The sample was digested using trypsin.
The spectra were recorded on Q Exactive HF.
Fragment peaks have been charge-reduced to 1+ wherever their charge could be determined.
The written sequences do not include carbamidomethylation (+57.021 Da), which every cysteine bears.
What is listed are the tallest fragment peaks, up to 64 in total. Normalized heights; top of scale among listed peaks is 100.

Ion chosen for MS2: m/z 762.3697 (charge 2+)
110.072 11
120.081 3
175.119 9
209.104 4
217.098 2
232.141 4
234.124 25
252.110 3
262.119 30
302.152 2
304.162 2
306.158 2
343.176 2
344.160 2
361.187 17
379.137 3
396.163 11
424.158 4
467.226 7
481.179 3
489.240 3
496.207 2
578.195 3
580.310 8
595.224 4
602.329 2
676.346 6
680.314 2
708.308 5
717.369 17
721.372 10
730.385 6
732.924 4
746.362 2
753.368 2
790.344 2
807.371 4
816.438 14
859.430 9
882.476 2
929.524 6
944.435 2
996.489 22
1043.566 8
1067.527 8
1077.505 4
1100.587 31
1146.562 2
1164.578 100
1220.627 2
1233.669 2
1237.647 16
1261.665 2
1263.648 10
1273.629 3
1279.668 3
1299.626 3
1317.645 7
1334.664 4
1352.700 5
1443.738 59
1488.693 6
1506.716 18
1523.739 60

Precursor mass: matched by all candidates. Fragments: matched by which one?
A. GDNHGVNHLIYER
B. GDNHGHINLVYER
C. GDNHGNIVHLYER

C, i.e. GDNHGNIVHLYER.

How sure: 0.99
Fragment assignments: {"precursor": 1523.739, "y9": 1100.587, "y5": 717.369, "y10": 1237.647, "y6": 816.438, "a4": 396.163, "immonium H": 110.072, "y1": 175.119, "y8": 1043.566, "y4": 580.310, "y3": 467.226, "y11++": 676.346, "y7": 929.524, "b7": 708.308, "y11-NH3": 1334.664, "b4": 424.158, "b6": 595.224, "b8": 807.371, "b5": 481.179, "b6-NH3": 578.195, "b9": 944.435, "b8-NH3": 790.344, "a7": 680.314, "y2": 304.162, "y10-NH3": 1220.627, "precursor-H2O++": 753.368}